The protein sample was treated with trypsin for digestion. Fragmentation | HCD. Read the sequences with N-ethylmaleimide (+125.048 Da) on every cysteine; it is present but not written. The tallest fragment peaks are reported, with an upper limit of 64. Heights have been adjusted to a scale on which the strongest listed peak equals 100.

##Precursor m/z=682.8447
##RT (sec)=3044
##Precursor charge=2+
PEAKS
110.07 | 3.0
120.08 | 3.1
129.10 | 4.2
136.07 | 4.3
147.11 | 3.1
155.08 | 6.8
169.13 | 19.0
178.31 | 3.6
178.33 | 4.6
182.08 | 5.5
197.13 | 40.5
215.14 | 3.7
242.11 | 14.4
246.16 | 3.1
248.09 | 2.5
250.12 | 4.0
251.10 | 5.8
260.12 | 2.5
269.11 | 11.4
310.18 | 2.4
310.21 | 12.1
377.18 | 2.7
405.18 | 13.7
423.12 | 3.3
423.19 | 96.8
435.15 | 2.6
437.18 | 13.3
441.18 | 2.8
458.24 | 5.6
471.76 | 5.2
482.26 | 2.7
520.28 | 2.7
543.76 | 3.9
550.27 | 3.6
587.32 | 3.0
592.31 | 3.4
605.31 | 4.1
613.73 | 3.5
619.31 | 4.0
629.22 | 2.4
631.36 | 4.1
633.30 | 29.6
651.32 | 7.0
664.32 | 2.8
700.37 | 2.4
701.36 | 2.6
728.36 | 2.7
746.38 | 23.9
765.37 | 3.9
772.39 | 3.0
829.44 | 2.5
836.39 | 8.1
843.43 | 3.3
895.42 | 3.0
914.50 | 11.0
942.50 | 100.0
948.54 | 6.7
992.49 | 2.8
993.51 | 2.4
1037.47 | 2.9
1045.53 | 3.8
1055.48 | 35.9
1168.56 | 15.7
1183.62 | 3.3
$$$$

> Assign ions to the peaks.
{"immonium H": 110.07, "immonium Y": 136.07, "PG internal": 155.08, "a2": 169.13, "y1": 182.08, "b2": 197.13, "PGS internal": 242.11, "y2-H2O": 251.10, "y2": 269.11, "b3": 310.21, "y4-H2O": 405.18, "y4": 423.19, "PSHD internal": 437.18, "b9^2+": 471.76, "b10^2+": 520.28, "b12^2+": 592.31, "y6": 619.31, "b6": 631.36, "PSHDPV internal": 633.30, "b7-H2O": 728.36, "b7": 746.38, "b8": 843.43, "a9": 914.50, "b9": 942.50, "y10-H2O": 1037.47, "y10": 1055.48, "y11": 1168.56, "b12": 1183.62}

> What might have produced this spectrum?
PVIPSHDPVPGSY (prob. 99%)

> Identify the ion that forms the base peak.
m/z 942.50: b9, the first 9 residues (PVIPSHDPV), charge 1+.